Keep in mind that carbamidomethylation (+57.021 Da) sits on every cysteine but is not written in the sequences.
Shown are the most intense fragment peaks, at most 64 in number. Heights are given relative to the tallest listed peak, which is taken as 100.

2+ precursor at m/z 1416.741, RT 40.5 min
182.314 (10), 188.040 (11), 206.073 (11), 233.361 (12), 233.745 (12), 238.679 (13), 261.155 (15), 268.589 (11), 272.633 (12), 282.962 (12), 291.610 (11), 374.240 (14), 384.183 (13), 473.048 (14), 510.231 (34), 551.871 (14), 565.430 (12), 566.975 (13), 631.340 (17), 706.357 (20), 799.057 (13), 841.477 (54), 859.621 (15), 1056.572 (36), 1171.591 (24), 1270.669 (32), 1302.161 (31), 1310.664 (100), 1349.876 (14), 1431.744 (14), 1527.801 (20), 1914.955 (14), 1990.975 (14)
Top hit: IVPPNSNPVSATQSGIVDNTPLQELGGK - strong, 90%
Calculated mass: 2831.4665 Da
Measured neutral mass: 2831.467 Da
Residues the ladder does not order: I1-V2, P3-V9, S10-Q13, S14-I16, N19-T20, P21-L22, Q23-E24, G26-K28
Peak identities: 1310.66 = y26(2+) | 841.48 = y8 | 1056.57 = y10 | 510.23 = int. PPNSN | 1270.67 = y12 | 1302.16 = y26-17(2+) | 1171.59 = y11 | 1527.80 = y15 | 631.34 = y6 | 261.16 = y3 | 1914.96 = y19 | 374.24 = y4

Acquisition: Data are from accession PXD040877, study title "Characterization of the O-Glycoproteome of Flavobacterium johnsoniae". The biological material was derived from Flavobacterium johnsoniae UW101. Recorded for this sample: strain: UW101; extract: SDS-PAGE gel bands, trypsin digest. Proteolysis was carried out with trypsin. Acquisition was done on Orbitrap Fusion Lumos.